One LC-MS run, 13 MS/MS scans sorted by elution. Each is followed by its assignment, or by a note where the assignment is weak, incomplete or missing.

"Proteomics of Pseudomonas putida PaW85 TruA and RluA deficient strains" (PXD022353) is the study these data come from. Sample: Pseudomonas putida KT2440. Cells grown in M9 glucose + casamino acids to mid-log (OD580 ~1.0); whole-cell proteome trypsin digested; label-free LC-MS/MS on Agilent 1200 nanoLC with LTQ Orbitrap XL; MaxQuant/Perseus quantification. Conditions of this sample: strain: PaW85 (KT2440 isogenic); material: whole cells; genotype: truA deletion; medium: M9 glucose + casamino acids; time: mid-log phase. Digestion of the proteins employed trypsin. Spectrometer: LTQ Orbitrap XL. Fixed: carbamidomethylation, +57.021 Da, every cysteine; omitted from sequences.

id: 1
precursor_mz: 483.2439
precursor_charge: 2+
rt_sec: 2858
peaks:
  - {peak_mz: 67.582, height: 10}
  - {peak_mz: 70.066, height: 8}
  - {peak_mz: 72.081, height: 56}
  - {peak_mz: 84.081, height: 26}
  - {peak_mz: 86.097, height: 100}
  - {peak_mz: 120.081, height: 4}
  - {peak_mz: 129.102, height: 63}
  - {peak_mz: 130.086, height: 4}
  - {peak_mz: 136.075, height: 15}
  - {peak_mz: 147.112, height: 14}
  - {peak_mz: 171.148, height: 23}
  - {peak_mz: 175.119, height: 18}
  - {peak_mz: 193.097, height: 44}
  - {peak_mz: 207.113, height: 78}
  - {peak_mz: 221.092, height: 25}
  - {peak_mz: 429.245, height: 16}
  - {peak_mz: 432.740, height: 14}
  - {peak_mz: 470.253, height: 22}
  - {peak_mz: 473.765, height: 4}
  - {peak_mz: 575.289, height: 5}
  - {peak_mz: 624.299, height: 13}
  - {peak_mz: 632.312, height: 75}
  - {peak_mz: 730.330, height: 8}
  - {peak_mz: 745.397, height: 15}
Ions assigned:
175.119  y_1
575.289  y_6
632.312  y_7
745.397  y_8
221.092  b_2
193.097  a_2
86.097  imm(L/I)
136.075  imm(Y)
Proposed sequence: GYLGGGNTAR (very likely)
Backbone bonds with an ion: 4 of 9
From protein: Sarcosine oxidase subunit beta (soxB, Q88R11)

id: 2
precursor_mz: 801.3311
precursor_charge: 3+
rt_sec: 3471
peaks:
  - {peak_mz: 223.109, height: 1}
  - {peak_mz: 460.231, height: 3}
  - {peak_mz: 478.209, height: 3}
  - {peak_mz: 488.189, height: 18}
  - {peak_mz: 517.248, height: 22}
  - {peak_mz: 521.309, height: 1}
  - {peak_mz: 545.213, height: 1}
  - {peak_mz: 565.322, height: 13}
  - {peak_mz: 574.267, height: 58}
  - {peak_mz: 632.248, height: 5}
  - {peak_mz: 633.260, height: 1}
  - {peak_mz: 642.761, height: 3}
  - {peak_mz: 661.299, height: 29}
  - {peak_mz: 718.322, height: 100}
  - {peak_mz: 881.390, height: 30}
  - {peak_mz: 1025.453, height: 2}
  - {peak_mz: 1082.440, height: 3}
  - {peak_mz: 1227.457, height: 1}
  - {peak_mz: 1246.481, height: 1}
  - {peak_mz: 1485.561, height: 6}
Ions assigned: -
Proposed sequence: not identified

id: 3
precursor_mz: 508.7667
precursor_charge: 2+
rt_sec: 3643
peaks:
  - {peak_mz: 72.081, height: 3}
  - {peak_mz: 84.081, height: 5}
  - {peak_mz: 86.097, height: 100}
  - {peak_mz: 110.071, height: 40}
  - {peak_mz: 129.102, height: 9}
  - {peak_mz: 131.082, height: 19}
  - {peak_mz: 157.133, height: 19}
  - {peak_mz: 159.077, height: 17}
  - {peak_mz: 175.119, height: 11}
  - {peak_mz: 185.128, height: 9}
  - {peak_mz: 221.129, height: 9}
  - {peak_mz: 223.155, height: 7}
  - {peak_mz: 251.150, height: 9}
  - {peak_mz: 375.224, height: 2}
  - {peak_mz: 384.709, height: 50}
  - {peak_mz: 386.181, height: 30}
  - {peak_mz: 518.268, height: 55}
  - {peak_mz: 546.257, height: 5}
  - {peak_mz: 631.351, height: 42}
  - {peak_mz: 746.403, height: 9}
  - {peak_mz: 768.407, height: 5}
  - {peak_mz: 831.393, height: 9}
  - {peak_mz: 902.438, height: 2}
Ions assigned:
175.119  y_1
518.268  y_6
631.351  y_7
768.407  y_8
384.709  y_8++
386.181  b_3
221.129  a_2
131.082  internal-AS-CO
159.077  internal-AS
223.155  internal-HI-CO
251.150  internal-HI
86.097  imm(L/I)
110.071  imm(H)
Proposed sequence: TFHIGGAASR (likely)

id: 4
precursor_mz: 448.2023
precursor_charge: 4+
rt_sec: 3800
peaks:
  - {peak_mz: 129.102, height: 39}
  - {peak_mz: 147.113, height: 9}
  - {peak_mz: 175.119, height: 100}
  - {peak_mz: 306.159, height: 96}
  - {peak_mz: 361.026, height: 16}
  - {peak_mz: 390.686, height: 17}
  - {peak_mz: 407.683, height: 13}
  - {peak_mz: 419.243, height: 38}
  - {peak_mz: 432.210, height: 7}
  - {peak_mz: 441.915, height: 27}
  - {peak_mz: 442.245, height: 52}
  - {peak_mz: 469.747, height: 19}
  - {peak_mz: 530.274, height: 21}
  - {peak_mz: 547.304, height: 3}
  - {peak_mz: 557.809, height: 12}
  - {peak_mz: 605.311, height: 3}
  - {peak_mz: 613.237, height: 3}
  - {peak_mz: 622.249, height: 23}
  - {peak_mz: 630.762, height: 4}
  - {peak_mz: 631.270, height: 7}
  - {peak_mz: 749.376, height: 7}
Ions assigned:
175.119  y_1
306.159  y_2
419.243  y_3
547.304  y_4
407.683  b_7++
622.249  b_11++
530.274  y_4-NH3
Proposed sequence: AGHDNYRPCGDQLMR (very likely)
Backbone bonds with an ion: 5 of 14
From protein: DUF1456 family protein (PP_1190, Q88NL7)

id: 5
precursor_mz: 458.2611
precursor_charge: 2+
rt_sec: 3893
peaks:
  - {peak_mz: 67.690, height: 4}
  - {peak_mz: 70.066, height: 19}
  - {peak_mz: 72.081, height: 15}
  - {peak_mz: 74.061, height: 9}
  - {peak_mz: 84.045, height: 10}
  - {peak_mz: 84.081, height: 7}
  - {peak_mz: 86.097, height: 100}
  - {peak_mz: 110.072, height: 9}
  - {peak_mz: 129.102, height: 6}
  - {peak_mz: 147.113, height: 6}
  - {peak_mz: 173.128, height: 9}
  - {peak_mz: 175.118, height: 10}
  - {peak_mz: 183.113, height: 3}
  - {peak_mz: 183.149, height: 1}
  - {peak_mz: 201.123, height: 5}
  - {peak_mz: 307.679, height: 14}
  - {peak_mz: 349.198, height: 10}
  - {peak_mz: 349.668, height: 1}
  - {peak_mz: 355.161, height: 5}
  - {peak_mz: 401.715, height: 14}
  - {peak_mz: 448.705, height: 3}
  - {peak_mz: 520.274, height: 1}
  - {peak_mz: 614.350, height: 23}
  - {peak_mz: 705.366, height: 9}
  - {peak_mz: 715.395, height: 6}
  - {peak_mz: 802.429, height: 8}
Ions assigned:
147.113  y_1
614.350  y_5
307.679  y_5++
715.395  y_6
802.429  y_7
401.715  y_7++
201.123  b_2
129.102  y_1-H2O
349.198  y_6-H2O++
183.113  b_2-H2O
173.128  a_2
355.161  internal-PEQ
70.066  imm(P)
74.061  imm(T)
84.045  imm(E-H2O)
84.081  imm(K-NH3)
86.097  imm(L/I)
Proposed sequence: ISTPEQLK (likely)

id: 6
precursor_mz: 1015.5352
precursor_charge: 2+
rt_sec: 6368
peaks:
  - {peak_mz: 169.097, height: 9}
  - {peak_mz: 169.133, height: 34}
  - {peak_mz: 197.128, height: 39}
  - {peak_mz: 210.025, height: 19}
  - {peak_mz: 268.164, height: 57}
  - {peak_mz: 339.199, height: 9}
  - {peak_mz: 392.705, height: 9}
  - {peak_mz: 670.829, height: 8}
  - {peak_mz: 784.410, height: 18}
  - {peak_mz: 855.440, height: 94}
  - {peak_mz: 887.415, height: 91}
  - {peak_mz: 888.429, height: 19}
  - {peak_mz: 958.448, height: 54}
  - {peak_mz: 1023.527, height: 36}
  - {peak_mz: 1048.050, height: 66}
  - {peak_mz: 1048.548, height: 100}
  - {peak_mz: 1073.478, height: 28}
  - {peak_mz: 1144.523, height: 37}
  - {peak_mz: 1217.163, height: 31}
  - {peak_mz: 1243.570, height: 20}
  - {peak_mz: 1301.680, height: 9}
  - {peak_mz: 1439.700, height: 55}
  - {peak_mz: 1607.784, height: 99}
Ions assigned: -
Proposed sequence: unassigned

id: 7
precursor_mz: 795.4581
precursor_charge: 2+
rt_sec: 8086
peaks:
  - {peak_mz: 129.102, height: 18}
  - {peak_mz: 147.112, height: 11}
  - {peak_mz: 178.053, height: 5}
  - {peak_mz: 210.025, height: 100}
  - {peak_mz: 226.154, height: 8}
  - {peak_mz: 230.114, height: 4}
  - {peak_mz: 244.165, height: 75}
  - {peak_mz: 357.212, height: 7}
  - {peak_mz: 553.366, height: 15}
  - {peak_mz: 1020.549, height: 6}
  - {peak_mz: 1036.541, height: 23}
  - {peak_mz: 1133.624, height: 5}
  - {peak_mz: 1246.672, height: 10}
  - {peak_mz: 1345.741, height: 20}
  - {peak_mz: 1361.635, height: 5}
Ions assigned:
147.112  y_1
244.165  y_2
553.366  y_5
1020.549  y_10
1133.624  y_11
357.212  b_4
1036.541  b_11
1246.672  b_13
1345.741  b_14
129.102  y_1-H2O
226.154  y_2-H2O
Proposed sequence: GSVLVLHGASDPLVPK via the M+1 peak (very likely)
Backbone bonds with an ion: 7 of 15

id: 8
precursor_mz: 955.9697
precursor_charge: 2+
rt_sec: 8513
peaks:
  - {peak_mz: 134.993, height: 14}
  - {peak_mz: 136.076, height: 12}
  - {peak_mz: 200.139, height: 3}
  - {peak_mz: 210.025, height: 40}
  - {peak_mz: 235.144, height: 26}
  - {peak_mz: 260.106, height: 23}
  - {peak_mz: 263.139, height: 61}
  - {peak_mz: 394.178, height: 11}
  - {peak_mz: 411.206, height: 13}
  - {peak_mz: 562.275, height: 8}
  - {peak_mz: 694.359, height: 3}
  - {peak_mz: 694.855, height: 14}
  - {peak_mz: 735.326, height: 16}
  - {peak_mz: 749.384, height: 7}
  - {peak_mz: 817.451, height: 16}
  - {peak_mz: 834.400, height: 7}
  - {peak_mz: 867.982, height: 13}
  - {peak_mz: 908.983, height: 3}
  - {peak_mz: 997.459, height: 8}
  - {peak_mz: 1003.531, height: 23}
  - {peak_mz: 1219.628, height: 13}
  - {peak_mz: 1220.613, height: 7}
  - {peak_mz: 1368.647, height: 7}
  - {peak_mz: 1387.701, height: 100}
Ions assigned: -
Proposed sequence: none found

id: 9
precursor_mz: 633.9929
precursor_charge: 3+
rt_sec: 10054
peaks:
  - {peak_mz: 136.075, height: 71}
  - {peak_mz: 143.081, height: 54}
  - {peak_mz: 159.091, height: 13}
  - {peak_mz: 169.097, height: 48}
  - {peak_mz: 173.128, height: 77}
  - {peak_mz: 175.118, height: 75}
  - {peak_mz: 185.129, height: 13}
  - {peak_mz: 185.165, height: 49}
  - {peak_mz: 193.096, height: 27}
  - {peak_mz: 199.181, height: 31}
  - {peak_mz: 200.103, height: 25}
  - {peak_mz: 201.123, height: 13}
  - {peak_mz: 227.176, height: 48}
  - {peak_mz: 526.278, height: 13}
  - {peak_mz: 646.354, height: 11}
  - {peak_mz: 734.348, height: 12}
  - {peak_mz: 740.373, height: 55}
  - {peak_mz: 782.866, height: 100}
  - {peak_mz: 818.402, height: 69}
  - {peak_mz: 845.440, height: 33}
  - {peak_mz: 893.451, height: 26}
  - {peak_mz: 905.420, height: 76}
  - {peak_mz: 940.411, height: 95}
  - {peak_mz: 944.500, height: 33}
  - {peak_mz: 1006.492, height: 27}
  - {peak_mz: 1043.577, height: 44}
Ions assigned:
175.118  y_1
646.354  y_6
818.402  y_8
905.420  y_9
1006.492  y_10
143.081  b_2
Proposed sequence: AAAPELEVLTSGDSAELAR (very likely)
Backbone bonds with an ion: 6 of 18
From protein: D-isomer specific 2-hydroxyacid dehydrogenase family protein (PP_4589, Q88E77)

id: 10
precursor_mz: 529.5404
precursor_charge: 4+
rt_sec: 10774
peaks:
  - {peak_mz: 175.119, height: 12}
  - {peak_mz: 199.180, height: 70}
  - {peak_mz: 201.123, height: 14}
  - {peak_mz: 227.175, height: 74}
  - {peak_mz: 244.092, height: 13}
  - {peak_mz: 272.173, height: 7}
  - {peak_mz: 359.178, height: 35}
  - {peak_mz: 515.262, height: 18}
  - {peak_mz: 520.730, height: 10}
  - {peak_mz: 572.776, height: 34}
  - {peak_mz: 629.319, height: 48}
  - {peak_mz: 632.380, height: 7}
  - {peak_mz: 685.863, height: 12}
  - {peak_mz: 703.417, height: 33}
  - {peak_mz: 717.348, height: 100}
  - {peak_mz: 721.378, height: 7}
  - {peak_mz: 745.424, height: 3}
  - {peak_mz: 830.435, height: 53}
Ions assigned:
175.119  y_1
515.262  y_8++
572.776  y_9++
629.319  y_10++
685.863  y_11++
721.378  y_12++
745.424  b_7
Proposed sequence: FKDLGLAIIDEEHRFGVR (very likely)
Backbone bonds with an ion: 6 of 17
From protein: Transcription-repair-coupling factor (mfd, Q88KZ1)

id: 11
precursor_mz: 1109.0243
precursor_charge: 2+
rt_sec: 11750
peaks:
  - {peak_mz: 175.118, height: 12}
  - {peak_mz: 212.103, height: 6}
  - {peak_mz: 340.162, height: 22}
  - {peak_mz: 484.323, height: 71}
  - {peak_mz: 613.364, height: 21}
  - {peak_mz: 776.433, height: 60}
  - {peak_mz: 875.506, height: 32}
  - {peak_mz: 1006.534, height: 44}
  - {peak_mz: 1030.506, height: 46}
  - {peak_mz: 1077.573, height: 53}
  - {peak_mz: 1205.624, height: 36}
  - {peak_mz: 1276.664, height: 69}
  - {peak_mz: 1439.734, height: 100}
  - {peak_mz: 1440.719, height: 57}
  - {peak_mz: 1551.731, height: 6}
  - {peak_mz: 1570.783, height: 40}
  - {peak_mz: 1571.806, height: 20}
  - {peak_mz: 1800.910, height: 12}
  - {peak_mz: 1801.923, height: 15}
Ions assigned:
175.118  y_1
484.323  y_4
613.364  y_5
776.433  y_6
875.506  y_7
1006.534  y_8
1077.573  y_9
1205.624  y_10
1276.664  y_11
1439.734  y_12
1570.783  y_13
212.103  internal-PN
340.162  internal-PNQ
Proposed sequence: GYSPNQMYAQAMVYEPLVR (near certain)
Backbone bonds with an ion: 11 of 18
From protein: Nickel ABC transporter periplasmic binding protein (nikA, Q88HL4)

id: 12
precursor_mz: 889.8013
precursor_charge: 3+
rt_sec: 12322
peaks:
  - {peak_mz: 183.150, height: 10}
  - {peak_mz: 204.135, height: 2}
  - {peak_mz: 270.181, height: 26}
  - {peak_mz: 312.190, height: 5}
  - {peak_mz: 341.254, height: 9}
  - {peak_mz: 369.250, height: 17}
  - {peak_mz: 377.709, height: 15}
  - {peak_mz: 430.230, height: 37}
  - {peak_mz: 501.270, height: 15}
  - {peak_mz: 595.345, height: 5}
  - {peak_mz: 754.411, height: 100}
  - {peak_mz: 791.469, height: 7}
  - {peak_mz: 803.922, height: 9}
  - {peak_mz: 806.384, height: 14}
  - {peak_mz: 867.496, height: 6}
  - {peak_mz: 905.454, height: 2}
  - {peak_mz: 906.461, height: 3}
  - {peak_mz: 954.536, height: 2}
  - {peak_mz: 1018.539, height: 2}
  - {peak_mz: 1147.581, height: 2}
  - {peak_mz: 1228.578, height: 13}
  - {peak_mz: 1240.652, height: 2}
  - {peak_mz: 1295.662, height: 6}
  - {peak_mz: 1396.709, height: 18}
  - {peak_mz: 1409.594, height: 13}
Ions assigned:
204.135  y_2
430.230  y_4
501.270  y_5
754.411  y_8
377.709  y_8++
270.181  b_3
369.250  b_4
595.345  b_6
791.469  b_8
954.536  b_9
1240.652  b_12
341.254  a_4
Proposed sequence: LGVVPEPVYGTQLQDM[Oxidation]AVPGVAPEGK (very likely)
Backbone bonds with an ion: 10 of 25

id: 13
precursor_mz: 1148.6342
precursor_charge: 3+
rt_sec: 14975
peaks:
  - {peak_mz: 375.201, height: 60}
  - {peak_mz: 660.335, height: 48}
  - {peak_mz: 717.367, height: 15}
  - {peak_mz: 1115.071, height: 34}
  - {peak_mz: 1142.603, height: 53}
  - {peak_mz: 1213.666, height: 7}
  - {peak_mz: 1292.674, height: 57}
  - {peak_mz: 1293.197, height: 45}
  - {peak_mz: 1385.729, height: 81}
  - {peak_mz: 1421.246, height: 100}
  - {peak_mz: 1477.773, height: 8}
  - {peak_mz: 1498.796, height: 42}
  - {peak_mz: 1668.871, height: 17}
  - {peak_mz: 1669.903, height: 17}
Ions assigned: -
Proposed sequence: no peptide assigned